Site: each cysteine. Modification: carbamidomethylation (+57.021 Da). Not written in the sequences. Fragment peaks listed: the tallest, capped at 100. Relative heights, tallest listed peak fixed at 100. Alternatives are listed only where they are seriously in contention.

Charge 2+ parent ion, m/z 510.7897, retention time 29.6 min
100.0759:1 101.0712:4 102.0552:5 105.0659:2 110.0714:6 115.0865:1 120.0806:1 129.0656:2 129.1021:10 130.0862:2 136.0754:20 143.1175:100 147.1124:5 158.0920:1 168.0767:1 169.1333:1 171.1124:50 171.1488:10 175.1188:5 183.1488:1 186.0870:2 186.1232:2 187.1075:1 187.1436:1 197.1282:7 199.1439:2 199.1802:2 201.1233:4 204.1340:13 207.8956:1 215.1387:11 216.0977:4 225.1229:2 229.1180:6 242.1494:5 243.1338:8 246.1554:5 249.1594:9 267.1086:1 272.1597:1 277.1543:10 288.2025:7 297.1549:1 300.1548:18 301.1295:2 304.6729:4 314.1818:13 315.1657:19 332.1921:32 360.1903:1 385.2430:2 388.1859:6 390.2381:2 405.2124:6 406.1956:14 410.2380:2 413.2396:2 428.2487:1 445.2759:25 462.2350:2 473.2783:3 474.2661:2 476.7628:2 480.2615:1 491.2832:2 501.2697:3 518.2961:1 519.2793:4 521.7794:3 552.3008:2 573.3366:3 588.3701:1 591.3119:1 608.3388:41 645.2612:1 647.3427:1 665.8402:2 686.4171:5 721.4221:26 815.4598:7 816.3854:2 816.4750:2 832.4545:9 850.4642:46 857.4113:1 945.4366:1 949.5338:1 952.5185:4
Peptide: AVEIYIQGK (0.99)
Modified residues: none
Mass error: -0.3 ppm
Explained intensity: 82%
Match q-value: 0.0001
Observed mass: 1019.565 Da
Order not fixed by the main ion series: none
Explained peaks: Q immonium = 101.0712; E immonium = 102.0552; y1-H2O = 129.1021; y1-NH3 = 130.0862; Y immonium = 136.0754; a2 = 143.1175; y1 = 147.1124; internal QG-CO = 158.0920; b2 = 171.1124; internal QG = 186.0870; y2-H2O = 186.1232; y2-NH3 = 187.1075; internal VE-CO = 201.1233; y2 = 204.1340; internal EI-CO = 215.1387; internal EI-H2O = 225.1229; internal VE = 229.1180; internal IQ = 242.1494; internal EI = 243.1338; internal IY-CO = 249.1594; a3 = 272.1597; internal IY = 277.1543; b3 = 300.1548; y5(2+) = 304.6729; y3-H2O = 314.1818; y3-NH3 = 315.1657; y3 = 332.1921; a4 = 385.2430; internal EIY-H2O = 388.1859; internal IYI = 390.2381; internal YIQ = 405.2124; internal EIY = 406.1956; b4 = 413.2396; y4-NH3 = 428.2487; y4 = 445.2759; internal YIQG = 462.2350; internal IYIQ = 518.2961; internal EIYI = 519.2793; y5-NH3 = 591.3119; y5 = 608.3388; y6 = 721.4221; y7-H2O = 832.4545; y7 = 850.4642; y8 = 949.5338

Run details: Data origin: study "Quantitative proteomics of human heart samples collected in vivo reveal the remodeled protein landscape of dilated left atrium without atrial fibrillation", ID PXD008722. The sample was sourced from Homo sapiens. Sample details: material: right atrium biopsy; clinical group: mitral valve regurgitation; fraction: 12. Proteins were digested with trypsin. For these measurements the instrument was Q Exactive and fragmentation was done by HCD.